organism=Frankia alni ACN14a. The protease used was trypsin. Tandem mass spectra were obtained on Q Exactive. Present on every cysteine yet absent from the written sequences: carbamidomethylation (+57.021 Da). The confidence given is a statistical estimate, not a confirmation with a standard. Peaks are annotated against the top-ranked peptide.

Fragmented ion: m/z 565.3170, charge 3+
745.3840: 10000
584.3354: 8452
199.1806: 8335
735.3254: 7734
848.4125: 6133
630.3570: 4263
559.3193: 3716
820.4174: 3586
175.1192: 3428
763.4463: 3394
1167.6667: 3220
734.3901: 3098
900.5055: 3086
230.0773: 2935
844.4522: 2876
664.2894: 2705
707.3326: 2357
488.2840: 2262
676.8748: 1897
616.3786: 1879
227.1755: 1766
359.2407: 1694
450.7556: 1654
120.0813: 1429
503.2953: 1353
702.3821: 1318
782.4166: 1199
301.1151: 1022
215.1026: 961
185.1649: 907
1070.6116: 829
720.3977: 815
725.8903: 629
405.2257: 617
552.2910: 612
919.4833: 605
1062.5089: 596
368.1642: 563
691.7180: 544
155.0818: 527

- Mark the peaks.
  584.3354  y10^2
199.1806  a2
559.3193  prec-H2O^3
175.1192  y1
763.4463  y6
1167.6667  y10
734.3901  y14^2
900.5055  y7
230.0773  int DGG
676.8748  y13^2
616.3786  y5
227.1755  b2
450.7556  y7^2
120.0813  imm. F
503.2953  y4
782.4166  y15-NH3^2
301.1151  int DGGA
1070.6116  y9
405.2257  int PGLH
552.2910  int PGLHF
155.0818  int PG

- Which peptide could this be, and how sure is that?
  LLDGGAPGLHFITLNR (99%)
Likely co-fragmented peptide: RMSMTGALVDAAEALR (3+, m/z 564.62): y3 359.2407, y4 488.2840, y6 630.3570, b6 664.2894, b7 735.3254, y7 745.3840, y8 844.4522, b8 848.4125, b10 1062.5089